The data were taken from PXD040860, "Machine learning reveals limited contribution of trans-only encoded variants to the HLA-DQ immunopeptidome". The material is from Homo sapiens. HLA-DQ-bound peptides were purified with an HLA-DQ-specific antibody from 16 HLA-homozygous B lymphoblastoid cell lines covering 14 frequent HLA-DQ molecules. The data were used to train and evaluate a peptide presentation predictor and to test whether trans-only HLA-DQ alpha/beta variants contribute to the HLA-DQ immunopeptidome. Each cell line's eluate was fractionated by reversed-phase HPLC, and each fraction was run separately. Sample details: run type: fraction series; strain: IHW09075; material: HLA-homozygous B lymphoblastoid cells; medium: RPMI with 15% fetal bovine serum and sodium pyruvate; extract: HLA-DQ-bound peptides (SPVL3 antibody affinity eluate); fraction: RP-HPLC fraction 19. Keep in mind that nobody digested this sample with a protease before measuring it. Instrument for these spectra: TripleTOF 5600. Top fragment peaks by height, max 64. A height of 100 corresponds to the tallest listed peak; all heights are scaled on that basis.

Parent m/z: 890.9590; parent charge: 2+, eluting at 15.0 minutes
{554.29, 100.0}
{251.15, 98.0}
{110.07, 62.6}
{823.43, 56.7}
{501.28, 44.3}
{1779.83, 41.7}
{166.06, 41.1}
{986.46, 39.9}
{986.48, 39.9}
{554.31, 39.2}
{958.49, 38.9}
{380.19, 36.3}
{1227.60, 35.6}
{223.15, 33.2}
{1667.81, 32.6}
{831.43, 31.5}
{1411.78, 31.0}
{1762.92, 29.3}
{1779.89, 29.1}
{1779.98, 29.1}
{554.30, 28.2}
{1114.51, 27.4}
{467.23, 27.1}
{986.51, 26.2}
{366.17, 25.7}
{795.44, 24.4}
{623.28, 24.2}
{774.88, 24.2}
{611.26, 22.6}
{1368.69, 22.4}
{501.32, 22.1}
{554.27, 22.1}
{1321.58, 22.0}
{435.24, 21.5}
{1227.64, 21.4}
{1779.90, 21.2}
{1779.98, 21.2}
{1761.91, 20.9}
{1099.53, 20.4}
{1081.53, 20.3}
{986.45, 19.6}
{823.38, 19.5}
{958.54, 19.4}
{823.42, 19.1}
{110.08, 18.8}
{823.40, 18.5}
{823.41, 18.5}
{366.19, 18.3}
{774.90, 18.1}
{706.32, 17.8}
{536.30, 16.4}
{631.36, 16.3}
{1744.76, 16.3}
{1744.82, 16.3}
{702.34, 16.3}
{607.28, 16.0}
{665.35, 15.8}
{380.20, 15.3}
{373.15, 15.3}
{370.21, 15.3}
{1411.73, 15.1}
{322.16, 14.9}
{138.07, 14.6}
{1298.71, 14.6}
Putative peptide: IHEDQTVYIQPSHLT
Certainty: 99%
Runners-up: none in contention
PTMs: none
Calculated mass: 1779.8792 Da
Precursor error: +13.6 ppm
Explained intensity: 34%
Bond coverage: 11 of 14
Precursor neutral mass: 1779.903 Da
Residues whose order the peaks leave open: D4-Q5, T6-V7, P11-S12
Peak annotations: 370.21 y3, 554.30 y5, 795.44 y7, 958.49 y8, 1667.81 y14, 251.15 b2, 380.19 b3, 623.28 b5, 823.40 b7, 986.46 b8, 1099.53 b9, 1227.60 b10, 774.88 b13 2+, 831.43 b14 2+, 1081.53 b9-H2O, 223.15 a2, 435.24 internal PSHL, 110.07 imm H